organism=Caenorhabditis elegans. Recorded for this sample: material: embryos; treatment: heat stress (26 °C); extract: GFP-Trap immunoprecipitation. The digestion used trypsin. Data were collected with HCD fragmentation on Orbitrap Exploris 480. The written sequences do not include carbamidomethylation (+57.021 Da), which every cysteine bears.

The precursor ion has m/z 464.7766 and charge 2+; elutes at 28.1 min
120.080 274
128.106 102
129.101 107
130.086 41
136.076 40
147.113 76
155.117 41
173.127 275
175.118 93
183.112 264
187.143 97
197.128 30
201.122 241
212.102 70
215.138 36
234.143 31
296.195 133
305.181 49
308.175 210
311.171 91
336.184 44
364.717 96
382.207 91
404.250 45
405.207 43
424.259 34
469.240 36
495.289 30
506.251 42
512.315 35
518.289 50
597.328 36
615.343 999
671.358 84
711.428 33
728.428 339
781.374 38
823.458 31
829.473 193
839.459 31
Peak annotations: y1 +K = 147.11 | y2 +S = 234.14 | y3 +A = 305.18 | y4 +V = 404.25 | y5 +N = 518.29 | y6 +P = 615.34 | y6^2 = 308.18 | y7 +L = 728.43 | y7^2 = 364.72 | y8 +T = 829.47 | b2 +VT = 201.12 | y1-H2O = 129.10 | y1-NH3 = 130.09 | y6-H2O = 597.33 | b2-H2O = 183.11 | b3-H2O = 296.20 | a2 = 173.13 | internal-TL-CO = 187.14 | internal-TL-H2O = 197.13 | internal-PN = 212.10 | internal-TL = 215.14 | internal-PNV = 311.17 | internal-PNVA = 382.21 | internal-PNVAS = 469.24
Leading candidate: VTLPNVASK
Match confidence: almost certain, 99%
Alternatives: none found
Mods: none
Cleavages seen: 8 of 8
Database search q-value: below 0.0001
Precursor neutral mass: 927.539 Da